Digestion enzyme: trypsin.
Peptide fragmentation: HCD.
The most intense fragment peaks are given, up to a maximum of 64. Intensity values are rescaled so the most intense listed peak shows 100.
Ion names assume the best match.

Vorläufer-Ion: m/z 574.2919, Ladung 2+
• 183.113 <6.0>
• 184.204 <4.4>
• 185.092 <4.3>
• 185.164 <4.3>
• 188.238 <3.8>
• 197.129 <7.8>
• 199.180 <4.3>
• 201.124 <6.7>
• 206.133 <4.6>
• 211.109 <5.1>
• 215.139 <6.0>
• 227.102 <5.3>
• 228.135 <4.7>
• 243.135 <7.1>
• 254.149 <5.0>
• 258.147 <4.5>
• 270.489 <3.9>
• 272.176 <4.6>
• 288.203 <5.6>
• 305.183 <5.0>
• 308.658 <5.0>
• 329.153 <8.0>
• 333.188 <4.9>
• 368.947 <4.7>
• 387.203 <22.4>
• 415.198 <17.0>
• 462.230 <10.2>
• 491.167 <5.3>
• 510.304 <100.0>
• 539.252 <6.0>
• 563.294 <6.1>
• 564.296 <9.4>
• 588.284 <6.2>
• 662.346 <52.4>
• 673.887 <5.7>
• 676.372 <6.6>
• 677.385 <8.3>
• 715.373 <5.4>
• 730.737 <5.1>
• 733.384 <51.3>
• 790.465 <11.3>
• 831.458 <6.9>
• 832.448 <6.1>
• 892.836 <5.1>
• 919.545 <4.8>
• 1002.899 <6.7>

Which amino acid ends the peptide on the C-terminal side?
R, that is, arginine.

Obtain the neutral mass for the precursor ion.
1146.569 Da, found by subtracting 1.00728 from the m/z and multiplying the difference by 2.

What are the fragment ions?
internal VAS 258.147
y3 333.188
a4 387.203
b4 415.198
y4 462.230
y6 662.346
y7-H2O 715.373
y7 733.384
y8 832.448

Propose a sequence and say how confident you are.
[Gln->pyro-Glu]-QGFVASIESAR
ID confidence: almost certain

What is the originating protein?
mannose-1-phosphate guanylyltransferase (CT0309, Q8KFL7), residues 122 to 132.

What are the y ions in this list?
y3, y4, y6, y7 and y8.

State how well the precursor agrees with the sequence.
m/z calculated: 574.2907. Resulting error: +2.0 ppm.